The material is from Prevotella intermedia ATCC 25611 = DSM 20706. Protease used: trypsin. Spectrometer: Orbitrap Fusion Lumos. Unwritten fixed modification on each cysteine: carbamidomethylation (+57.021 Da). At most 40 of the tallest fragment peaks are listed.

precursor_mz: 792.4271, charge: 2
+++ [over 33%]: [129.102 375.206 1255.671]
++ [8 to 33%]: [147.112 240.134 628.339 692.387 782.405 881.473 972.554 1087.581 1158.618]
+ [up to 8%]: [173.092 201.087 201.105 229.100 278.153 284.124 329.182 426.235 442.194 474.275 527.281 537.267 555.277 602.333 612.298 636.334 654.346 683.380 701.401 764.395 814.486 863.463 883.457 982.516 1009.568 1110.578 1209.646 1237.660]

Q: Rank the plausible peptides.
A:
1. AEKPADGTLVQVPMK (99%)

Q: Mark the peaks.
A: 147.112: y1, 278.153: y2, 375.206: y3, 474.275: y4, 602.333: y5, 701.401: y6, 814.486: y7, 972.554: y9, 1087.581: y10, 1158.618: y11, 1255.671: y12, 628.339: y12++, 692.387: y13++, 201.087: b2, 329.182: b3, 426.235: b4, 612.298: b6, 883.457: b9, 982.516: b10, 1110.578: b11, 1209.646: b12, 129.102: y1-H2O, 1237.660: y12-H2O, 683.380: y13-H2O++, 173.092: a2, 201.105: internal-PM-CO, 229.100: internal-PM, 284.124: internal-PAD, 442.194: internal-PADGT, 555.277: internal-PADGTL